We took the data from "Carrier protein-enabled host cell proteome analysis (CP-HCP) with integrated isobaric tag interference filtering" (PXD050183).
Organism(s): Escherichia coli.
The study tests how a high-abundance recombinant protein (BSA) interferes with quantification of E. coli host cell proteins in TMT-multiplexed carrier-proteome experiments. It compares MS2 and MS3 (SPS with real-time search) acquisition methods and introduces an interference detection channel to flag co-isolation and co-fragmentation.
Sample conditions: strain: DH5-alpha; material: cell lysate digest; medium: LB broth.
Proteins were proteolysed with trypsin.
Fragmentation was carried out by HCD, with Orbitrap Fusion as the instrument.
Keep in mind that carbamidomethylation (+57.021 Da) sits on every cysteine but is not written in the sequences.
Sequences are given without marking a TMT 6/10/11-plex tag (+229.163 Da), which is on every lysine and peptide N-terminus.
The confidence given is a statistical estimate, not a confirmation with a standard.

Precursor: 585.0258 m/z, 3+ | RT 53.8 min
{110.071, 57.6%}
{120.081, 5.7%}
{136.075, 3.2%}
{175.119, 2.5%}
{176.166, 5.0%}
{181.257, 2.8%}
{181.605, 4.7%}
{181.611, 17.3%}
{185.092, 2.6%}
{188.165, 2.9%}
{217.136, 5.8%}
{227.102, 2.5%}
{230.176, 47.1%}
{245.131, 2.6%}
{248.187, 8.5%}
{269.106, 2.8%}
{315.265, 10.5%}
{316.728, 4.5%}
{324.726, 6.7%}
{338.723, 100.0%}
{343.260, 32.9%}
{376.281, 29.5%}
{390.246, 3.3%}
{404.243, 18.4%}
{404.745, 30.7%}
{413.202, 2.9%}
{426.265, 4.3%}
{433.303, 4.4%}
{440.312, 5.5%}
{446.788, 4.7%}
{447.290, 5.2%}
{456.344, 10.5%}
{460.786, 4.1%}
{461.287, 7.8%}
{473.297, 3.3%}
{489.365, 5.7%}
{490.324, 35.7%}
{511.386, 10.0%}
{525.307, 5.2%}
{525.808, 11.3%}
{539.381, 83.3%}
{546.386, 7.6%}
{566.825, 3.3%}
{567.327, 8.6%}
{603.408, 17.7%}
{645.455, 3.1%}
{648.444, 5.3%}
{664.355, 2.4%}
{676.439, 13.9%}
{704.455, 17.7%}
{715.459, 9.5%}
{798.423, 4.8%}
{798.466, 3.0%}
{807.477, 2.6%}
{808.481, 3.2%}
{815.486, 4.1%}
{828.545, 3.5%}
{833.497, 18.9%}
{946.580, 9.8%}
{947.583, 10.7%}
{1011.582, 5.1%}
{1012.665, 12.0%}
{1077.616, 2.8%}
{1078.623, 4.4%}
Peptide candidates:
1) IPVHMIETINK (prob. 0.99)
Formula: C74[13C]8H139N17[15N]2O20S | Error: +10.4 ppm | From protein: RNA polymerase sigma factor RpoD (rpoD, P00579) | Protein positions: 452-462 | Residues the ladder does not order: none
Peak identities:
{110.071, 57.6%} = immonium H
{120.081, 5.7%} = none
{136.075, 3.2%} = none
{175.119, 2.5%} = none
{176.166, 5.0%} = none
{181.257, 2.8%} = none
{181.605, 4.7%} = none
{181.611, 17.3%} = none
{185.092, 2.6%} = none
{188.165, 2.9%} = none
{217.136, 5.8%} = internal-MI-CO
{227.102, 2.5%} = none
{230.176, 47.1%} = none
{245.131, 2.6%} = internal-MI
{248.187, 8.5%} = none
{269.106, 2.8%} = internal-HM
{315.265, 10.5%} = a1
{316.728, 4.5%} = none
{324.726, 6.7%} = none
{338.723, 100.0%} = b4++
{343.260, 32.9%} = b1
{376.281, 29.5%} = y1
{390.246, 3.3%} = none
{404.243, 18.4%} = b5++
{404.745, 30.7%} = none
{413.202, 2.9%} = none
{426.265, 4.3%} = none
{433.303, 4.4%} = none
{440.312, 5.5%} = b2
{446.788, 4.7%} = none
{447.290, 5.2%} = none
{456.344, 10.5%} = none
{460.786, 4.1%} = b6++
{461.287, 7.8%} = none
{473.297, 3.3%} = y2-NH3
{489.365, 5.7%} = none
{490.324, 35.7%} = y2
{511.386, 10.0%} = a3
{525.307, 5.2%} = b7++
{525.808, 11.3%} = none
{539.381, 83.3%} = b3
{546.386, 7.6%} = none
{566.825, 3.3%} = b8-H2O++
{567.327, 8.6%} = none
{603.408, 17.7%} = y3
{645.455, 3.1%} = none
{648.444, 5.3%} = a4
{664.355, 2.4%} = none
{676.439, 13.9%} = b4
{704.455, 17.7%} = y4
{715.459, 9.5%} = none
{798.423, 4.8%} = none
{798.466, 3.0%} = none
{807.477, 2.6%} = b5
{808.481, 3.2%} = none
{815.486, 4.1%} = y5-H2O
{828.545, 3.5%} = none
{833.497, 18.9%} = y5
{946.580, 9.8%} = y6
{947.583, 10.7%} = y6 isotope
{1011.582, 5.1%} = none
{1012.665, 12.0%} = none
{1077.616, 2.8%} = y7
{1078.623, 4.4%} = none